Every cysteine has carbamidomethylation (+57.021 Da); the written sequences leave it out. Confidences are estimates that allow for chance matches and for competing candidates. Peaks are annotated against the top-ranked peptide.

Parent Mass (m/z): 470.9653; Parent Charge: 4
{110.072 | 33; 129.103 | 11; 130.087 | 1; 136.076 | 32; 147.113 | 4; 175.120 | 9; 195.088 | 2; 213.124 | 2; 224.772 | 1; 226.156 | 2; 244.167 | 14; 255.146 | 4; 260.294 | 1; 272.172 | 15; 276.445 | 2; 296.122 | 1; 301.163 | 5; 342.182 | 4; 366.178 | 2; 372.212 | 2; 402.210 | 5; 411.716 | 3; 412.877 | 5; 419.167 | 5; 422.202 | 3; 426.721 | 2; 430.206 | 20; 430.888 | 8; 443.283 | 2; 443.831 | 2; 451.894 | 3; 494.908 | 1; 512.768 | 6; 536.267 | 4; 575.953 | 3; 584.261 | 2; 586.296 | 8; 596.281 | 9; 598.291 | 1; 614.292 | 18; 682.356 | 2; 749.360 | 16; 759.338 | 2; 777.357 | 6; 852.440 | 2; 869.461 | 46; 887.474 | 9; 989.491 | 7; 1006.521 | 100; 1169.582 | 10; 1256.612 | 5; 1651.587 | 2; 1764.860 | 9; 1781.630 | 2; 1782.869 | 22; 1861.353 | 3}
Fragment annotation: 110.072 is Imm-H, 136.076 is Imm-Y, 175.120 is y1+, 195.088 is internal HG, 255.146 is y2-NH3+, 272.172 is y2+, 301.163 is b3+, 372.212 is y6++, 402.210 is a4+, 430.206 is b4+, 586.296 is a6+, 596.281 is b6-H2O+, 614.292 is b6+, 749.360 is a7+, 759.338 is b7-H2O+, 777.357 is b7+, 869.461 is y8-H3PO4+, 1006.521 is y9-H3PO4+, 1169.582 is y10-H3PO4+, 1256.612 is y11-H3PO4+
Suggested sequence: GSREPSYHGS(ph)RDSLPR
Reliability: likely
Next best: GSREPS(ph)YHGSRDSLPR (unlikely); GSREPSYHGSRDS(ph)LPR (unlikely)
Positional isomers that this scan does not fully resolve.
Protein match: G-protein coupled receptors family 1 profile domain-containing protein (A0A913X7H3)
Protein positions: 468-483
Organism: Exaiptasia diaphana
Neutral mass: 1879.832 Da

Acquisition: The sample under study is from Exaiptasia diaphana. Recorded for this sample: material: whole anemones; extract: TiO2 phosphopeptide enrichment after high pH fractionation. The proteins were cleaved with trypsin. Multiply charged fragments may be listed at their singly charged m/z, since the data were charge-deconvoluted.